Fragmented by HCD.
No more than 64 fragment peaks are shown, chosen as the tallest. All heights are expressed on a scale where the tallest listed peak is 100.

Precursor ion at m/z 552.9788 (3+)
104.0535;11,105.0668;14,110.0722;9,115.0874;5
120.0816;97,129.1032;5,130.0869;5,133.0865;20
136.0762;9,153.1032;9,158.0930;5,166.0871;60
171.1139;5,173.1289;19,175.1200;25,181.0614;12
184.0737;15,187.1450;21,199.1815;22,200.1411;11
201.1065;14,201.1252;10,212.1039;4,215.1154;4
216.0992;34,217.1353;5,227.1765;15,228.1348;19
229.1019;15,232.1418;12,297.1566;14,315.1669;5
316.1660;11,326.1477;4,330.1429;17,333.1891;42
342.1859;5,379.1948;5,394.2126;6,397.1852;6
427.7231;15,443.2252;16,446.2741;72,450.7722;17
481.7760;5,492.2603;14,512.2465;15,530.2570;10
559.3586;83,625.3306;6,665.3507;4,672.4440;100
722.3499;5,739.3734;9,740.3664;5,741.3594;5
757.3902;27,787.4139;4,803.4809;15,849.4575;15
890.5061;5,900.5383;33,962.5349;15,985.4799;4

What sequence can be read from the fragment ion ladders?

The precursor has m/z 552.9788 and charge 3+, which gives a neutral mass of 1655.915 Da.

Here is the y series, read from the C-terminus and starting from water plus a proton (19.018):
y1 175.1200: +156.1022 = R
y2 232.1418: +57.0218 = G
y3 333.1891: +101.0473 = T
y4 446.2741: +113.0850 = L/I
y5 559.3586: +113.0845 = L/I
y6 672.4440: +113.0854 = L/I
y7 803.4809: +131.0369 = M
y8 900.5383: +97.0574 = P
Gap from the last y ion to MH+: 756.38 = a stretch of undetermined residues

b series | from N-terminus | start H+ (1.007):
b2 216.0992: +215.0919 = a gap consistent with N + T, or Q + S
b3 330.1429: +114.0437 = N
b4 443.2252: +113.0823 = L/I
b5 530.2570: +87.0318 = S
b7 757.3902: +227.1332 = a gap consistent with A + R, or L/I + N, or Q + V
b9 985.4799: +228.0897 = a gap consistent with M + P, or N + N

Reading, N- to C-terminus: <gap 215.0919>NLS<gap 227.1332>PMLLLTGR (unresolved stretches are given as masses). Any L could be I.

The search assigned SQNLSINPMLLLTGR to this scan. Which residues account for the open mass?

The gap of 215.0919 is SQ, calculated 215.091.
The gap of 227.1332 is IN, calculated 227.127.
Whole peptide: calculated 1655.903 Da, measured 1655.915.

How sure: 99%
Peaks accounted for: 104.0535 M immonium, 158.0930 y1-NH3, 173.1289 int(LS-CO), 175.1200 y1, 199.1815 int(LL-CO), 200.1411 int(NL-CO), 201.1065 int(PM-CO), 201.1252 int(LS), 212.1039 int(NP), 215.1154 y2-NH3, 216.0992 b2, 227.1765 int(LL), 228.1348 int(NL), 229.1019 int(PM), 232.1418 y2, 297.1566 int(NLS-H2O), 315.1669 int(NLS), 316.1660 y3-NH3, 330.1429 b3, 333.1891 y3, 342.1859 int(PML), 443.2252 b4, 446.2741 y4, 450.7722 y8^2, 512.2465 b5-H2O, 530.2570 b5, 559.3586 y5, 625.3306 b6-H2O, 672.4440 y6, 739.3734 b7-H2O, 740.3664 b7-NH3, 757.3902 b7, 803.4809 y7, 900.5383 y8, 985.4799 b9